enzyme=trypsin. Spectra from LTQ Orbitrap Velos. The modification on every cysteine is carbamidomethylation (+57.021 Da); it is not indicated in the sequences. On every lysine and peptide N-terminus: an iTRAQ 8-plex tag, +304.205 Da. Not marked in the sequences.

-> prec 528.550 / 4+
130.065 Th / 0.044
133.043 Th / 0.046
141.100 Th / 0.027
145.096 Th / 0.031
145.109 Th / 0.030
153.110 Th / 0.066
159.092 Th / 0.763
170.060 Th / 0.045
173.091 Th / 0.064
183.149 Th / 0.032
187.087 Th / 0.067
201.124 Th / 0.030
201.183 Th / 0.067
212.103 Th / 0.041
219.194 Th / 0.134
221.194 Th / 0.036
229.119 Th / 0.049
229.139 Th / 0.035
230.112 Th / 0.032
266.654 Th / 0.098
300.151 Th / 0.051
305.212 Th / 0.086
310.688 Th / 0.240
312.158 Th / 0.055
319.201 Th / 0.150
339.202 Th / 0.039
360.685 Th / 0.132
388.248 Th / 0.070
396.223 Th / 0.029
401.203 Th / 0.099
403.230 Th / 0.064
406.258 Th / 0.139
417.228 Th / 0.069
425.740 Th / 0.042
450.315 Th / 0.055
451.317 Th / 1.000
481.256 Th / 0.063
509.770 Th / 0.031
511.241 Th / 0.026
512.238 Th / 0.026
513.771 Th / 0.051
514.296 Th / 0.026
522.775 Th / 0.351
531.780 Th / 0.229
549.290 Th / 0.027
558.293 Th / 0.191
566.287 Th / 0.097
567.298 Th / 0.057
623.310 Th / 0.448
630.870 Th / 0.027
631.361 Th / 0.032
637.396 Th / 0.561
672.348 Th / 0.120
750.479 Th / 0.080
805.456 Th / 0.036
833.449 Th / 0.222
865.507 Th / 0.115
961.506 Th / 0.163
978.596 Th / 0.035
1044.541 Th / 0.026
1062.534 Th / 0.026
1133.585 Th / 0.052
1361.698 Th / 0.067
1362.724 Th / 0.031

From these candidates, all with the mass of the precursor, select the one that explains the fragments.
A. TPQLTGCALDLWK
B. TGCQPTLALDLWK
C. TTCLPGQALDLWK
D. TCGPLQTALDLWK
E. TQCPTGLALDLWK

The answer is D, TCGPLQTALDLWK.

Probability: 0.99
Explained peaks:
451.317 → y1
637.396 → y2
319.201 → y2(2+)
750.479 → y3
865.507 → y4
978.596 → y5
406.258 → b1
566.287 → b2
623.310 → b3
833.449 → b5
961.506 → b6
1133.585 → b8
1361.698 → b10
310.688 → y2-NH3(2+)
630.870 → y8-H2O(2+)
631.361 → y8-NH3(2+)
1044.541 → b7-H2O
805.456 → a5
145.096 → int(TA-CO)
173.091 → int(TA)
201.124 → int(LD-CO)
212.103 → int(QT-H2O)
229.119 → int(LD)
230.112 → int(QT)
339.202 → int(PLQ)
396.223 → int(GPLQ)
401.203 → int(TALD)
133.043 → Imm-C(cam)
159.092 → Imm-W
305.212 → intact tag